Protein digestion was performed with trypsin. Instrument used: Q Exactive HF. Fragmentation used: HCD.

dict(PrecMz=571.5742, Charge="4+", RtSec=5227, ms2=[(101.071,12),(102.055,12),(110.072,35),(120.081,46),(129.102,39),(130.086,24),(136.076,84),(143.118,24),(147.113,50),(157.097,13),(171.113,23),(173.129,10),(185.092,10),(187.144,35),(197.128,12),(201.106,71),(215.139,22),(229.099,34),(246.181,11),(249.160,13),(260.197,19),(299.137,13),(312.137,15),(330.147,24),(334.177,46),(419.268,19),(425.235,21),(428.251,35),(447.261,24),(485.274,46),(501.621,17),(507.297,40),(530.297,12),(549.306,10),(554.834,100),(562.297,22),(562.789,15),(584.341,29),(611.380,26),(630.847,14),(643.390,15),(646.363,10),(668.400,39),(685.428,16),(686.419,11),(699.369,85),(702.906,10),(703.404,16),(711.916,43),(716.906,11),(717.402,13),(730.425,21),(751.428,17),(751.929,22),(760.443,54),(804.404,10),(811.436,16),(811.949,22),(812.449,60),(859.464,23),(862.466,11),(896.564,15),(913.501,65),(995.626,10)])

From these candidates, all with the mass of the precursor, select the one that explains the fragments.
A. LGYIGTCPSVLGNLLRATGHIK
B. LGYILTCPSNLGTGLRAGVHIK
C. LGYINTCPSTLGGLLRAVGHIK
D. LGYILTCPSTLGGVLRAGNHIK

B

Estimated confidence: 0.99
Fragment annotation:
554.834,y11^2
136.076,immonium Y
760.443,y15^2
147.113,y1
334.177,b3
711.916,y14^2
507.297,y15^3
668.400,y13^2
129.102,y1-H2O
187.144,LT-CO internal
110.072,immonium H
611.380,y12^2
143.118,a2
130.086,y1-NH3
447.261,b4
171.113,b2
215.139,LT internal
811.949,y16^2
751.929,y15-NH3^2
419.268,a4
260.197,y2
751.428,y15-H2O^2
703.404,y14-NH3^2
643.390,b6-H2O
157.097,GV internal
299.137,PSN internal
197.128,LT-H2O internal
862.466,y17^2
702.906,y14-H2O^2
185.092,PS internal